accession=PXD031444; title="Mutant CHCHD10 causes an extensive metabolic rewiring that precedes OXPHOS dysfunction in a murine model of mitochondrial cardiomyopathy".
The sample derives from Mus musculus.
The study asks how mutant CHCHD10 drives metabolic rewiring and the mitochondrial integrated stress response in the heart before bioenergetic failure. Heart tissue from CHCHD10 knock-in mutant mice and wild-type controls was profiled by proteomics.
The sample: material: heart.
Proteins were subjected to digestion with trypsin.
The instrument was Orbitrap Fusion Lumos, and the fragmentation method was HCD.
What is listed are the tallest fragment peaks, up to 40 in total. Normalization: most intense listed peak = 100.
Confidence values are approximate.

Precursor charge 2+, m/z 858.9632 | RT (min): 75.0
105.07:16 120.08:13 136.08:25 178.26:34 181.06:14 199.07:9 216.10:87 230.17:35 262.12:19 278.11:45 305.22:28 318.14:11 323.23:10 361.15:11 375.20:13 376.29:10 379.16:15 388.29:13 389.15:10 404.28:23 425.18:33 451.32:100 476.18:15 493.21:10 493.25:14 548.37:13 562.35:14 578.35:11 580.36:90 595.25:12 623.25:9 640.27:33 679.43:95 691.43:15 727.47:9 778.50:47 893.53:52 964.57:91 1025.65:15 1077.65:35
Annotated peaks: y1 +K[TMTpro] 451.32; y2 +E 580.36; y3 +V 679.43; y4 +V 778.50; y5 +D 893.53; y6 +A 964.57; y7 +I 1077.65; b2 +SQ 216.10; b3 +Y 379.16; b4 +N 493.21; b5 +F 640.27; y2-H2O 562.35; b2-NH3 199.07; b3-H2O 361.15; b4-NH3 476.18; b5-NH3 623.25; int NF 262.12; int YN 278.11; int NFI 375.20; int YNF 425.18; imm(F) 120.08; imm(Y) 136.08; intact tag 305.22
Best hit: SQYNFIADVVEK[TMTpro]
Probability: 99%
Runners-up: n/a
Modified residues: a TMTpro tag on K12
Elemental formula: C72[13C]7H122N16[15N]2O24
Monoisotopic mass: 1715.9055 Da
Precursor mass error: +3.7 ppm
Bond coverage: 10 of 11
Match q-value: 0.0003
Protein: Serine protease HTRA2, mitochondrial (Htra2, Q9JIY5)
Measured neutral mass: 1715.912 Da